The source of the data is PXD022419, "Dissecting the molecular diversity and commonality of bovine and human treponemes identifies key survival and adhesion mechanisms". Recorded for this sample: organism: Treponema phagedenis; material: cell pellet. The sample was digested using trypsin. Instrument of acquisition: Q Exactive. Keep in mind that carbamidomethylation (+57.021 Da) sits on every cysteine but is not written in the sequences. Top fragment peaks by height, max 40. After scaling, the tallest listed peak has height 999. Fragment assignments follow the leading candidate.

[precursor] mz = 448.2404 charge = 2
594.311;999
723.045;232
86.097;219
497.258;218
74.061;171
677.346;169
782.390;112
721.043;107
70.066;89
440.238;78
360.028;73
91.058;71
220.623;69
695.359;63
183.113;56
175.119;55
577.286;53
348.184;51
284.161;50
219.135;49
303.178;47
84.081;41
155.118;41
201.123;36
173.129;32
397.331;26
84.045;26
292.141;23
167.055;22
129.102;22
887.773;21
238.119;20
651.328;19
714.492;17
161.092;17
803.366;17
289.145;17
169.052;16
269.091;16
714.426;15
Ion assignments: [(175.119, "y1 +R"), (303.178, "y2 +Q"), (440.238, "y3 +H"), (497.258, "y4 +G"), (594.311, "y5 +P"), (695.359, "y6 +T"), (348.184, "y6++"), (782.390, "y7 +S"), (201.123, "b2 +LS"), (577.286, "y5-NH3"), (289.145, "y5-NH3++"), (677.346, "y6-H2O"), (183.113, "b2-H2O"), (284.161, "b3-H2O"), (173.129, "a2"), (292.141, "internal PGH"), (70.066, "Imm-P"), (74.061, "Imm-T"), (84.045, "Imm-Q-NH3"), (86.097, "Imm-L/I")]
Likeliest peptide: LSTPGHQR
Assignment confidence: high, 99%
Chemical formula: C37H62N14O12
Precursor mass error: -1.0 ppm
Backbone bonds with an ion: 7 of 7
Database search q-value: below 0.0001
Measured neutral mass: 894.466 Da
Order not fixed by the main ion series: none